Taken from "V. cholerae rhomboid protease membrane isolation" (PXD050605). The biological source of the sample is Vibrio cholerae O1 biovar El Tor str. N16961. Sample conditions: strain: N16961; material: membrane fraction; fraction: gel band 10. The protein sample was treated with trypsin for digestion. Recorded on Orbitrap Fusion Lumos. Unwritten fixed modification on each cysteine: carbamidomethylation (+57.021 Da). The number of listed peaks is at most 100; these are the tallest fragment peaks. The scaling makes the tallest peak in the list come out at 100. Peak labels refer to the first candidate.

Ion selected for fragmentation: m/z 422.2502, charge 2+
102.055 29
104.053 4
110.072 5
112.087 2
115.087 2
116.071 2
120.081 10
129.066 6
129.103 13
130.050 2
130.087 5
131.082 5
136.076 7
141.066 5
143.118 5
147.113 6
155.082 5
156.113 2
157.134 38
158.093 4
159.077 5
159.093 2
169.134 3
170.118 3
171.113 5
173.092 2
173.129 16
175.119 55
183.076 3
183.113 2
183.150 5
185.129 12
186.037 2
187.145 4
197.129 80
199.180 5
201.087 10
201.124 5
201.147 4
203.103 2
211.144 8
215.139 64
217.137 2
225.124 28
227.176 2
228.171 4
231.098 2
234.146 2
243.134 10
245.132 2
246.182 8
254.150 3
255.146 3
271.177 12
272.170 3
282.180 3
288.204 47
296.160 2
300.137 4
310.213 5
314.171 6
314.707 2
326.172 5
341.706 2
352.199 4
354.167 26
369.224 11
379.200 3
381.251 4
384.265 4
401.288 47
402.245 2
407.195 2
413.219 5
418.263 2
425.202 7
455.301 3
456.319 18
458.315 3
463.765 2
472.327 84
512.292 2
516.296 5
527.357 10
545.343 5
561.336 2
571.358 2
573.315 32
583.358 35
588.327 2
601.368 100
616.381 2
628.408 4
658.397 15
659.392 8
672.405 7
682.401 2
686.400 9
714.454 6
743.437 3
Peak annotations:
175.12	y1 +R
288.20	y2 +I
401.29	y3 +L
472.33	y4 +A
601.37	y5 +E
714.45	y6 +L
243.13	b2 +EL
158.09	y1-NH3
271.18	y2-NH3
384.27	y3-NH3
455.30	y4-NH3
583.36	y5-H2O
225.12	b2-H2O
354.17	b3-H2O
425.20	b4-H2O
102.06	a1
215.14	a2
157.13	internal-AL-CO
173.09	internal-EA-CO
183.08	internal-EA-H2O
185.13	internal-AL
199.18	internal-LI-CO
201.09	internal-EA
227.18	internal-LI
296.16	internal-LEA-H2O
314.17	internal-LEA
112.09	R-NH3 immonium
Putative peptide: ELEALIR (95%) or EIEALLR (5%)
Leucine and isoleucine cannot be told apart here.
Molecular formula: C37H66N10O12 | Calculated mass: 842.4862 Da | Intensity explained: 59% | Bond coverage: 6 of 6
Probable co-eluting peptide: SAIGFPPR [z=2] - b2 159.08, y2 272.17, y3 369.22, y4 516.30, y5 573.32, y6 686.40